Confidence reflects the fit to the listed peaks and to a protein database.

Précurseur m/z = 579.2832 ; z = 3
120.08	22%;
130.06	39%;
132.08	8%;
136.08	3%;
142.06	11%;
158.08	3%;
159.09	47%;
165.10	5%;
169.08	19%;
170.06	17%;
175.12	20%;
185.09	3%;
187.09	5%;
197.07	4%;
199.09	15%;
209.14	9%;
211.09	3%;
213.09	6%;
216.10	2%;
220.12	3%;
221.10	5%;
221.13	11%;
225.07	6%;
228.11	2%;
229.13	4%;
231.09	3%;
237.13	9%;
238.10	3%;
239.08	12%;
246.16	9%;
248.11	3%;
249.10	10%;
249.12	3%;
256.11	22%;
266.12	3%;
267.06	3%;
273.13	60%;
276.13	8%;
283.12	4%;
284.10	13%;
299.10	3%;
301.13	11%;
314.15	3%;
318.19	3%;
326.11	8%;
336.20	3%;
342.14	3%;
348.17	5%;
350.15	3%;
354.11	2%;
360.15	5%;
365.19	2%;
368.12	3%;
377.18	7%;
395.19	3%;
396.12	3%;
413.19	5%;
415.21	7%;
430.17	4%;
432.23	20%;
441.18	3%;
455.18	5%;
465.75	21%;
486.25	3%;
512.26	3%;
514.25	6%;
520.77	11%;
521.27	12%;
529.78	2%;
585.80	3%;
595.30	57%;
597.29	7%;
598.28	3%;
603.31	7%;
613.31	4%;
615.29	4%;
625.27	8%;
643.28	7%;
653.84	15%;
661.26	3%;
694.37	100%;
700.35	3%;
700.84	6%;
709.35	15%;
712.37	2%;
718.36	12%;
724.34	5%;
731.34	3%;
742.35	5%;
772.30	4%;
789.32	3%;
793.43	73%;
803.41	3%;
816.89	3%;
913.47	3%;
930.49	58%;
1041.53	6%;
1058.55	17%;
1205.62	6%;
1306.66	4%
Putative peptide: NWETFQHVVYWAR - confident
PTMs: none
Calculated monoisotopic mass: 1734.8267 Da
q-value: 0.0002
Protein: Larval serum protein 2 (Lsp2, Q24388)
Protein positions: 120-132
Organism: Drosophila melanogaster
Observed mass: 1734.828 Da
Residues the ladder does not order: N1-W2
Annotated peaks:
ion	m/z
y5	694.37
y6	793.43
a2	273.13
y7	930.49
y4	595.30
W immonium	159.09
F immonium	120.08
y7 2+	465.75
y3	432.23
y1	175.12
y8	1058.55
y10 2+	653.84
y11-H2O 2+	709.35
b2-NH3	284.10
y11 2+	718.36
internal-TF-CO	221.13
b2	301.13
internal-HV-CO	209.14
internal-HV	237.13
y2	246.16
internal-FQ	276.13
y3-NH3	415.21
y9 2+	603.31
internal-TFQ	377.18
y8-NH3	1041.53
y9	1205.62
internal-FQH	413.19
b3	430.17
y2-NH3	229.13
b2-H2O	283.12
y10	1306.66
internal-TF	249.12
Y immonium	136.08
b6-NH3	789.32
internal-YW	350.15
internal-FQHV	512.26
y7-NH3	913.47
b5-NH3	661.26
internal-HVV	336.20
internal-QH	266.12
internal-QHV	365.19
y8 2+	529.78

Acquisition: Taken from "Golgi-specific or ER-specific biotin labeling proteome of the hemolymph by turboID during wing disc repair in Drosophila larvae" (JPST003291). The sample was sourced from Drosophila melanogaster. Conditions of this sample: material: larval hemolymph; genotype: fat body Mgat2-V5-TurboID (Golgi-targeted); treatment: wing disc ablation. Proteins were cut into peptides with trypsin. MS instrument: Q Exactive | fragmentation: HCD.